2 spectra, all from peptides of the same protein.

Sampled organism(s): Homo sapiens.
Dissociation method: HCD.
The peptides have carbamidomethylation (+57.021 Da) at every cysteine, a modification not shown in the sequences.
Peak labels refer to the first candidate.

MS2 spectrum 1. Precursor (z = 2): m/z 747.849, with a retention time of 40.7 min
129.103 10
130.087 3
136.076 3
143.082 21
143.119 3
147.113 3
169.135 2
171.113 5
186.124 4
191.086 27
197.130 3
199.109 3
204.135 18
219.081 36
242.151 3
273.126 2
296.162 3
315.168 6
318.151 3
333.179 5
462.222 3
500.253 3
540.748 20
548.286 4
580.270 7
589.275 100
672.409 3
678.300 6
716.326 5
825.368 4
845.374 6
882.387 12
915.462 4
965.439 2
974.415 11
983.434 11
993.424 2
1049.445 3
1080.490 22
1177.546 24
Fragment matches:
147.113 → y1
204.135 → y2
333.179 → y3
462.222 → y4
678.300 → y6
825.368 → y7
882.387 → y8
983.434 → y9
1080.490 → y10
540.748 → y10(2+)
1177.546 → y11
589.275 → y11(2+)
219.081 → b2
318.151 → b3
129.103 → y1-H2O
130.087 → y1-NH3
186.124 → y2-H2O
315.168 → y3-H2O
580.270 → y11-H2O(2+)
191.086 → a2
169.135 → VP-CO internal
171.113 → PT-CO internal
197.130 → VP internal
199.109 → PT internal
296.162 → PPT internal
500.253 → PPTGF internal
Possible sequences:
- SMVPPTGFSEEEGK (prob. 0.99)

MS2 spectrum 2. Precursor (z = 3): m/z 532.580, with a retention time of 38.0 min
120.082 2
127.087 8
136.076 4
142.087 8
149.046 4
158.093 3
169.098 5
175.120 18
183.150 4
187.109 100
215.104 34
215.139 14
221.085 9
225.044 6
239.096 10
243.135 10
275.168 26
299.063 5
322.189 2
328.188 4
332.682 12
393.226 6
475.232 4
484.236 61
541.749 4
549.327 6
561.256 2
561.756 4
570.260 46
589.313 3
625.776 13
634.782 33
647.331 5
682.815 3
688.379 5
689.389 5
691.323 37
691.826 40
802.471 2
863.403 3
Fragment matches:
175.120 → y1
322.189 → y2
393.226 → y3
549.327 → y4
275.168 → y4(2+)
332.682 → y5(2+)
484.236 → y8(2+)
541.749 → y9(2+)
570.260 → y10(2+)
634.782 → y11(2+)
691.323 → y12(2+)
215.104 → b2
328.188 → b3
158.093 → y1-NH3
647.331 → y5-NH3
863.403 → y7-NH3
475.232 → y8-H2O(2+)
561.256 → y10-H2O(2+)
625.776 → y11-H2O(2+)
682.815 → y12-NH3(2+)
187.109 → a2
215.139 → LE-CO internal
243.135 → LE internal
120.082 → Imm-F
691.826 → y12(2+)+i
Possible sequences:
- DVLEGDSSEDRAFR (prob. 0.90)

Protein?
Brevican core protein (BCAN, Q96GW7).

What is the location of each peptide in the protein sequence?
DVLEGDSSEDRAFR (23-36), SMVPPTGFSEEEGK (438-451).

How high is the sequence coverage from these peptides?
They cover 3% of the protein, 28 of its 911 residues.